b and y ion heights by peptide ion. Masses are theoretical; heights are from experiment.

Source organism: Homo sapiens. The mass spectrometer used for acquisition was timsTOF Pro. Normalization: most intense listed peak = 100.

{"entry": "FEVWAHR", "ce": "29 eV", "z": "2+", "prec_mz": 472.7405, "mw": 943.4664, "peak_list": [[668.363, 100, "y5"], [797.405, 70, "y6"], [376.187, 64, "b3"], [569.294, 54, "y4"], [383.215, 47, "y3"], [312.178, 28, "y2"]]}

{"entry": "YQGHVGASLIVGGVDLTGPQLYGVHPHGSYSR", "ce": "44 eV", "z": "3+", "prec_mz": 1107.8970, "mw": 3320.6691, "peak_list": [[512.246, 100, "y4"], [1260.156, 92, "b25^2"], [803.379, 90, "y7"], [1099.043, 83, "y21^2"], [940.438, 72, "y8"], [1026.537, 67, "b10"], [706.327, 57, "y6"], [1113.581, 46, "b22^2"], [1372.676, 46, "y12"], [713.337, 10, "b7"]]}

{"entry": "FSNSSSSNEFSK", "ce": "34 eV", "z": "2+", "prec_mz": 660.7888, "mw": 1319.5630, "peak_list": [[972.427, 100, "y9"], [885.395, 85, "y8"], [349.151, 66, "b3"], [1173.502, 54, "y11"], [798.363, 47, "y7"], [624.299, 46, "y5"], [510.256, 40, "y4"], [711.331, 36, "y6"], [381.213, 33, "y3"], [1086.470, 31, "y10"]]}

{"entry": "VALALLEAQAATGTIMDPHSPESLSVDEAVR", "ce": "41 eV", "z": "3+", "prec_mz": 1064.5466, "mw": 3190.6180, "peak_list": [[1206.079, 100, "y23^2"], [468.318, 94, "b5"], [1020.489, 90, "y19^2"], [761.878, 84, "y14^2"], [991.978, 84, "y18^2"], [710.445, 76, "b7"], [1106.531, 76, "y21^2"], [781.482, 70, "b8"], [1201.606, 69, "y11"], [1071.013, 69, "y20^2"], [909.540, 66, "b9"], [1142.050, 64, "y22^2"], [1209.684, 63, "b13"], [589.294, 57, "y5"], [1241.598, 54, "y24^2"], [581.402, 53, "b6"], [980.578, 53, "b10"], [1362.661, 46, "y26^2"], [775.394, 42, "y7"], [1051.615, 40, "b11"], [941.454, 7, "y17^2"], [1306.119, 7, "y25^2"]]}

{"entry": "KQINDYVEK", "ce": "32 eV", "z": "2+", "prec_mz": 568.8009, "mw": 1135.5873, "peak_list": [[880.441, 100, "y7"], [370.245, 67, "b3"], [762.378, 52, "b6"], [1008.500, 49, "y8"], [767.357, 36, "y6"], [375.224, 33, "y3"], [538.287, 31, "y4"], [599.315, 27, "b5"], [990.489, 26, "b8"], [653.314, 23, "y5"], [257.161, 21, "b2"], [276.155, 20, "y2"], [861.446, 12, "b7"]]}

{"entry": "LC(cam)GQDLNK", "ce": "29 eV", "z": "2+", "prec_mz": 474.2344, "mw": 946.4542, "peak_list": [[834.377, 100, "y7"], [574.229, 58, "b5"], [261.156, 50, "y2"], [489.267, 46, "y4"], [374.240, 37, "y3"], [674.347, 37, "y6"], [617.325, 37, "y5"]]}

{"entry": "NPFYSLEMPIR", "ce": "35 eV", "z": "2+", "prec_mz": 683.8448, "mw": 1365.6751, "peak_list": [[845.455, 100, "y7"], [516.296, 84, "y4"], [359.171, 76, "b3"], [1008.518, 57, "y8"], [645.339, 55, "y5"], [1155.587, 54, "y9"], [385.256, 51, "y3"], [758.423, 50, "y6"], [851.393, 43, "b7"], [1192.571, 35, "b10"], [522.235, 34, "b4"], [609.267, 27, "b5"]]}

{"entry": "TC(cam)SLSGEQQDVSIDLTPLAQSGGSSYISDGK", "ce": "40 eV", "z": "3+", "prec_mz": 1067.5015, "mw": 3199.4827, "peak_list": [[682.341, 100, "y6"], [462.202, 88, "b4"], [1057.480, 83, "y11"], [1466.712, 75, "y15"], [970.448, 66, "y10"], [733.860, 63, "y15^2"], [863.356, 57, "b8"]]}

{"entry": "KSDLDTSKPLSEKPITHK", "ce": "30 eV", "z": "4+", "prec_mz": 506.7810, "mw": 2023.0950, "peak_list": [[284.172, 100, "y2"], [575.335, 82, "y10^2"], [595.356, 76, "y5"], [939.502, 67, "b17^2"], [216.134, 67, "b2"], [470.267, 62, "y8^2"], [723.451, 56, "y6"], [498.303, 55, "y4"], [385.219, 52, "y3"], [559.272, 52, "b5"], [444.245, 43, "b4"], [875.447, 42, "b8"], [1301.658, 41, "b12"], [526.809, 38, "y9^2"], [543.295, 37, "b10^2"], [715.380, 36, "b13^2"], [1052.610, 34, "y9"], [939.526, 31, "y8"], [1149.663, 27, "y10"], [1085.584, 21, "b10"], [747.352, 18, "b7"], [660.320, 12, "b6"]]}

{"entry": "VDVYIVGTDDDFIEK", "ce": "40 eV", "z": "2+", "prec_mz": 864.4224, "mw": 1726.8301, "peak_list": [[689.387, 100, "b6"], [651.335, 93, "y5"], [314.171, 74, "b3"], [1039.458, 71, "y9"], [477.234, 61, "b4"], [881.389, 60, "y7"], [536.308, 55, "y4"], [982.436, 55, "y8"], [1414.674, 38, "y12"], [1251.610, 36, "y11"], [590.318, 32, "b5"], [1138.526, 19, "y10"]]}